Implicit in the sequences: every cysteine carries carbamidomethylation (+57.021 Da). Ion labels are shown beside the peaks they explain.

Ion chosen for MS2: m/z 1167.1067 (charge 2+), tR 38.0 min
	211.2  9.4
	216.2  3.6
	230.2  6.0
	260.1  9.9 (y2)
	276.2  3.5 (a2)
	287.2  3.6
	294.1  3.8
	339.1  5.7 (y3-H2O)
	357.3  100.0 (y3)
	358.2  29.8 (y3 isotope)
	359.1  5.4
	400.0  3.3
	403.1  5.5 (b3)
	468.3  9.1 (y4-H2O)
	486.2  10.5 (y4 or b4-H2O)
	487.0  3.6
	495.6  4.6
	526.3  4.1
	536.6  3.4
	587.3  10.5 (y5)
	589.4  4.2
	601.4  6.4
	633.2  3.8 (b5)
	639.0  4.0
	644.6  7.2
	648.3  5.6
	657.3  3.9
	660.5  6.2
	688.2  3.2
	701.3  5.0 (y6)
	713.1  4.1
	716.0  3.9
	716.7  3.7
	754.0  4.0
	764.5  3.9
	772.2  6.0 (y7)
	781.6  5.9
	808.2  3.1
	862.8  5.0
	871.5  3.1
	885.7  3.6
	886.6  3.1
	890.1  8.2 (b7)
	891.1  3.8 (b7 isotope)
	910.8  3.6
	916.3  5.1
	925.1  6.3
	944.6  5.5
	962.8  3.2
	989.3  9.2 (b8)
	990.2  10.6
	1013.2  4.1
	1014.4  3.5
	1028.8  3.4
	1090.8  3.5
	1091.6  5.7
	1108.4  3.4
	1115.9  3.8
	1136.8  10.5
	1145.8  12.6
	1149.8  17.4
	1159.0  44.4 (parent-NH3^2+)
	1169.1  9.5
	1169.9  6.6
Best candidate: RFVTEQEVTETQLANTEPLK - confident, 99%
Modified residues: none; Elemental formula: C101H165N27O36; Monoisotopic mass: 2332.1911 Da; Error: +3.3 ppm; Share of listed intensity explained: 51%; Backbone bonds with an ion: 9 of 19; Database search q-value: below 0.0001; Species: Bacillus subtilis

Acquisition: Sample origin: Bacillus subtilis subsp. subtilis NCIB 3610 = ATCC 6051 = DSM 10. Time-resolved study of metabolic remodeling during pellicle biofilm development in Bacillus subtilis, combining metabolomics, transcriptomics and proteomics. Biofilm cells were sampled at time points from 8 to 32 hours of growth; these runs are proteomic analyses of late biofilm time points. Sample conditions: strain: NCIB 3610; material: pellicle biofilm cells; time: 28 h. Enzyme: trypsin. Fragmentation: HCD. Fragment tolerance: 0.5 m/z.